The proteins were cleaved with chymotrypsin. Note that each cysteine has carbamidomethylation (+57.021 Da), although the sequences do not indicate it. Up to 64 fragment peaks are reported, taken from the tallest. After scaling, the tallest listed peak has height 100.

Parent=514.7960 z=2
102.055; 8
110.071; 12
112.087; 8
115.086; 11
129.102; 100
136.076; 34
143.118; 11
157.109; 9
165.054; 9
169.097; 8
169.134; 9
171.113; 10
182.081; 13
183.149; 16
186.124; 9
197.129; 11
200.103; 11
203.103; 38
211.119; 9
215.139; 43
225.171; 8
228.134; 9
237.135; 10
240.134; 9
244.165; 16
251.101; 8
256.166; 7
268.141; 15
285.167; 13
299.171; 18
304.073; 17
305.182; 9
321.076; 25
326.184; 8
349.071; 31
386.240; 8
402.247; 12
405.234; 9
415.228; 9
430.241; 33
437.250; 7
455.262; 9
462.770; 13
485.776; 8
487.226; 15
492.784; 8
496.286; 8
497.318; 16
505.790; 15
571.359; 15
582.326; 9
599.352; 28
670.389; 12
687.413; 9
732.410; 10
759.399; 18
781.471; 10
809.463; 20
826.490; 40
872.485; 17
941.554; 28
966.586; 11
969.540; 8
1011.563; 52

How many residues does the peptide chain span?
9 residues in total.

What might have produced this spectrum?
RLTVEARPS (prob. 99%)

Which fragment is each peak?
  102.055 E immonium
  112.087 R-NH3 immonium
  203.103 y2
  405.234 b7-NH3++
  430.241 y4
  505.790 prec-H2O++
  571.359 a5
  582.326 b5-NH3
  599.352 b5
  670.389 b6
  759.399 y7
  809.463 b7-NH3
  826.490 b7
  872.485 y8

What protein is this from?
Vitellogenin-1 (vit-1, P55155), residues 870 to 878 (other genes whose proteins hold it: 1).

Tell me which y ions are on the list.
y2, y4, y7 and y8.

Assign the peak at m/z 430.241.
m/z 430.241 corresponds to y4, i.e. the last 4 residues (ARPS), charge 1+.

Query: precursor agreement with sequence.
Calculated m/z: 514.7960; error: 0.0 ppm.